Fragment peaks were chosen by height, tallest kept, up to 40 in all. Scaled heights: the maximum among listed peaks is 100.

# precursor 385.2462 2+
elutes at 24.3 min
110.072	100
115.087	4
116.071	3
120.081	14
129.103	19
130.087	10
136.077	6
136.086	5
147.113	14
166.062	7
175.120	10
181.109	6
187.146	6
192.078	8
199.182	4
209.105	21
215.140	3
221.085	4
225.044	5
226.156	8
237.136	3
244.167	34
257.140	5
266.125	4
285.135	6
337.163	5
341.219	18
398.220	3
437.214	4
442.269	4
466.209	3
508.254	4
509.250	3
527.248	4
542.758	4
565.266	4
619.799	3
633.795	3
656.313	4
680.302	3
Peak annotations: y1+ 147.113 | y2+ 244.167 | y3+ 341.219 | y4+ 442.269 | b2+ 215.140 | y1-H2O+ 129.103 | y1-NH3+ 130.087 | y2-H2O+ 226.156 | a2+ 187.146
Candidate peptides:
  LTITPPK 99%
Error: +4.3 ppm | Share of listed intensity explained: 31% | Bonds covered: 5 of 6 | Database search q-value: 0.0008 | From protein: Protoporphyrinogen oxidase (HEM14, P40012) | Protein positions: 331-337 | Protein's organism: Saccharomyces cerevisiae | Observed mass: 768.478 Da | Residues whose order the peaks leave open: L1-T2

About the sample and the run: organism=Saccharomyces cerevisiae. The sample: material: mitochondria; genotype: fmp40 deletion; method: Orbitrap Exploris 480, DDA positive mode. Enzymatic digestion was performed using trypsin. Precursors were fragmented using HCD.